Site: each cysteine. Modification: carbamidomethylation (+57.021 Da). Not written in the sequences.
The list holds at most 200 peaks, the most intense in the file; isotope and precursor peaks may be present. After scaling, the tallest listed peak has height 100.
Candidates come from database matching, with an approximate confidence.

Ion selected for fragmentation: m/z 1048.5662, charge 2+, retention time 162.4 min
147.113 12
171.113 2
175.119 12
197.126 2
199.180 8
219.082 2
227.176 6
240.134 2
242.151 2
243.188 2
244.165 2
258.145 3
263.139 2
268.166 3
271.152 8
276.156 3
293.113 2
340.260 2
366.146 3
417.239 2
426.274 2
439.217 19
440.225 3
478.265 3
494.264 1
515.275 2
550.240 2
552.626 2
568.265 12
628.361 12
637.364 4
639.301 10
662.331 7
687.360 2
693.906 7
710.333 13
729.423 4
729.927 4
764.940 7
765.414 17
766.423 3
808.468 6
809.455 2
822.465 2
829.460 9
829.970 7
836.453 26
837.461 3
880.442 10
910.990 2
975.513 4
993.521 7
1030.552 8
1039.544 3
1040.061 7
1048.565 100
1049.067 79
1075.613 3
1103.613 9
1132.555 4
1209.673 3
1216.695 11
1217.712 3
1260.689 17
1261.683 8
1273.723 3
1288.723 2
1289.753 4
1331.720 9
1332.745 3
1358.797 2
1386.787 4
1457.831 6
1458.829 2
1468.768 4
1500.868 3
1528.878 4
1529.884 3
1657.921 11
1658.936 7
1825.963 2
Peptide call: RNPFLHAPAVLGLAAEYEK (prob. 99%)
Molecular formula: C97H150N26O26
Calculated mass: 2095.1215 Da
Error: -1.7 ppm
Matched intensity: 83%
Bond coverage: 14 of 18
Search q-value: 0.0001
Precursor neutral mass: 2095.118 Da
Order not fixed by the main ion series: R1-N2, P3-F4, P8-V10
Peaks accounted for:
- p^2+, 1048.565
- p^2+ 13C, 1049.067
- b7, 836.453
- y3, 439.217
- b6, 765.414
- y12, 1260.689
- y6, 710.333
- b5, 628.361
- y1, 147.113
- y4, 568.265
- b16, 1657.921
- b11, 1216.695
- y8, 880.442
- y5, 639.301
- y13, 1331.720
- b16^2+, 829.460
- b10, 1103.613
- b2, 271.152
- y12 13C, 1261.683
- b13^2+, 693.906
- y9, 993.521
- b15^2+, 764.940
- b16 13C, 1658.936
- p-NH3^2+, 1040.061
- b14, 1457.831
- b14^2+, 729.423
- b18^2+, 975.513
- b15, 1528.878
- y14, 1468.768
- b12^2+, 637.364
- b13, 1386.787
- b14^2+ 13C, 729.927
- b7 13C, 837.461
- p-H2O^2+, 1039.544
- y2-H2O, 258.145
- y2, 276.156
- a10, 1075.613
- PAV internal, 268.166
- b15 13C, 1529.884
- b12, 1273.723
- b6 13C, 766.423
- b4, 515.275
- a13, 1358.797
- APA internal, 240.134
- y4-H2O, 550.240
- b14 13C, 1458.829
- y17, 1825.963
- AV internal, 171.113
- b17^2+, 910.990
- EY internal, 293.113
- GLA internal, 242.151
- b9-NH3^2+, 494.264

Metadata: The sample analysed here came from Taeniopygia guttata. Conditions of this sample: run type: fraction series; extract: RIPA buffer protein extract, SDS-PAGE in-gel tryptic digest. Proteins were subjected to digestion with trypsin. Mass spectrometer Q Exactive, fragmentation HCD.